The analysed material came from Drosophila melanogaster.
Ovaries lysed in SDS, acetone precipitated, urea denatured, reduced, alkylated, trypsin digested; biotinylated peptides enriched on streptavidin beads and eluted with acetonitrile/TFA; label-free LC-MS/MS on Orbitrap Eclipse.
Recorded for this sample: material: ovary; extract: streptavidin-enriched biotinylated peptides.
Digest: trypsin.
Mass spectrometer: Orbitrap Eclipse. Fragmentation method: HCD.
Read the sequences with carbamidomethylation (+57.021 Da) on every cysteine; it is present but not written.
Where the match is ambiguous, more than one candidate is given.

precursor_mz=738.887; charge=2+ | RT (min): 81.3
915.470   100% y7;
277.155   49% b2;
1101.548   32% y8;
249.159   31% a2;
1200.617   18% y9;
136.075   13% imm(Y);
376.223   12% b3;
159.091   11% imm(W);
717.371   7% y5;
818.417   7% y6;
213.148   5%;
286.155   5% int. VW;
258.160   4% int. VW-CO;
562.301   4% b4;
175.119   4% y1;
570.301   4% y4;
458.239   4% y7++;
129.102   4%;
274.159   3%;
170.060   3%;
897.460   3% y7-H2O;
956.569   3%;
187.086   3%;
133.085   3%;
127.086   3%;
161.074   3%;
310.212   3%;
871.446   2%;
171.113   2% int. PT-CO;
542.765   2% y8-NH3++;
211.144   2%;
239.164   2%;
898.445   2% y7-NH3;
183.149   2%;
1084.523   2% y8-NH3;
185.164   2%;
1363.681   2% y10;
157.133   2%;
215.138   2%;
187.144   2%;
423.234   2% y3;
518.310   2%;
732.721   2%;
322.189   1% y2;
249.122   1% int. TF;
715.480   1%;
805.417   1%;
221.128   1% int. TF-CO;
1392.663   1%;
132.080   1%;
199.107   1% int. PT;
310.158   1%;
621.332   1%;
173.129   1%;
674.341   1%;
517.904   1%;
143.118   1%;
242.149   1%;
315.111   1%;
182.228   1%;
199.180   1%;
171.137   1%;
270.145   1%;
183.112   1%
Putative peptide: LYVWPTFFTFR - 0.99
Modifications: none | Chemical formula: C77H101N15O15 | Bonds covered: 10 of 10 | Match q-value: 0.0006 | Protein match: Membrane-bound acylglycerophosphatidylinositol O-acyltransferase frj (frj, Q9VMD5) | Species: Drosophila melanogaster | Neutral mass: 1475.759 Da | Cleavage: one end was not made by the enzyme